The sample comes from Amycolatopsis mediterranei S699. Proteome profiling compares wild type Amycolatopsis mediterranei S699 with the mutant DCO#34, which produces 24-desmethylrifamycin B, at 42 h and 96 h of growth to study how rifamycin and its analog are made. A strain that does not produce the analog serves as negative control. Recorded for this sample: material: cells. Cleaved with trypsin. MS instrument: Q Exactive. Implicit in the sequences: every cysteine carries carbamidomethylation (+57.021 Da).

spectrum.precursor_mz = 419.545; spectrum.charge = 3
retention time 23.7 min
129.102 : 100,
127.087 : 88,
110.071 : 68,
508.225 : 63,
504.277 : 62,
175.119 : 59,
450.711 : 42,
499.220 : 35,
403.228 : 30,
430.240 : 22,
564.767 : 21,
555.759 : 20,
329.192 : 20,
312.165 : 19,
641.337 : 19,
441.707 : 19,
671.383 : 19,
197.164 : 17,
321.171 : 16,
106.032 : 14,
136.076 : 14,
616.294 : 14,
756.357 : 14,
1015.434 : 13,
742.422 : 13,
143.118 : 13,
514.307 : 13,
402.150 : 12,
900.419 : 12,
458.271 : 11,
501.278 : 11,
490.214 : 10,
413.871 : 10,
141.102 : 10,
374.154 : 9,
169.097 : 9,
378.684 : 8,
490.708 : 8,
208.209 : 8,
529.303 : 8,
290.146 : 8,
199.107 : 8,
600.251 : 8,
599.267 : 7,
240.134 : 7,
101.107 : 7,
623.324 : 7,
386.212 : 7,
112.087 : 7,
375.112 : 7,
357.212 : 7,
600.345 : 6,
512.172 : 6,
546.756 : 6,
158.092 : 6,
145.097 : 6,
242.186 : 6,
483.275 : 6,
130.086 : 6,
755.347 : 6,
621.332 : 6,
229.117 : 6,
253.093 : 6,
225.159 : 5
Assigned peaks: y1 +R 175.12; y2 +D 290.15; y3 +L 403.23; y4 +T 504.28; y5 +H 641.34; y5^2 321.17; y6 +D 756.36; y6^2 378.68; y8 +GS 900.42; y8^2 450.71; y9 +N(deam) 1015.43; y9^2 508.23; y10^2 +L 564.77; b2 +KL 242.19; b3 +N(deam) 357.21; b6 +GSD 616.29; y1-17 158.09; y5-18 623.32; y5-18^2 312.17; y8-18^2 441.71; y9-18^2 499.22; y10-18^2 555.76; b2-17 225.16; b4-17^2 199.11; b6-17 599.27; a1 101.11; parent-17^3 413.87; internal LN(deam) 229.12; internal DH 253.09; internal N(deam)GSD 375.11; imm H 110.07; imm R-17 112.09
Suggested sequence: KLN(deam)GSDHTLDR (99%)
Mods: deamidation on N3
Chemical formula: C51H85N17O20
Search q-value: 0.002
Species: Amycolatopsis mediterranei
Order taken from the database: G4-S5